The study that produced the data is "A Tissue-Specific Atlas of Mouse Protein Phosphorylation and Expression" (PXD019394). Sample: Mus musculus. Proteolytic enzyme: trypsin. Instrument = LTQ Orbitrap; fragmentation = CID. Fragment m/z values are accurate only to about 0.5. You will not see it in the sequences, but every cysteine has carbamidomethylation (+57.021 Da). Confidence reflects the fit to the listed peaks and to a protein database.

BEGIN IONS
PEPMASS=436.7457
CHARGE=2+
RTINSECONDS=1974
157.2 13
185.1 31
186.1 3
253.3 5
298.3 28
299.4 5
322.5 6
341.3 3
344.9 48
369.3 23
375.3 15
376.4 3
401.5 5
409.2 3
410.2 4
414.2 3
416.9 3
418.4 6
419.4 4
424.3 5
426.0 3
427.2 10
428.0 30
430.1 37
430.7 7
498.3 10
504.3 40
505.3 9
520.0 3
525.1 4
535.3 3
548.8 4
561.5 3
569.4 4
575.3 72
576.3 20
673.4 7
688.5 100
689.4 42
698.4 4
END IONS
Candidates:
* ALLAEAER - 99%
Modifications: none | Elemental formula: C37H65N11O13 | Mass error: +0.6 ppm | Matched intensity: 79% | Protein's organism: Mus musculus | Neutral mass: 871.477 Da | Peptide ends: one end was not made by the enzyme
Interpreted peaks:
mz,ion
375.3,y_3+
504.3,y_4+
575.3,y_5+
688.5,y_6+
344.9,y_6++
185.1,b_2+
298.3,b_3+
369.3,b_4+
498.3,b_5+
569.4,b_6+
698.4,b_7+
341.3,a_4+
157.2,a_2+ or y_1-H2O+
428.0,parent-H2O++
376.4,y_3+ M+1
505.3,y_4+ M+1
576.3,y_5+ M+1
689.4,y_6+ M+1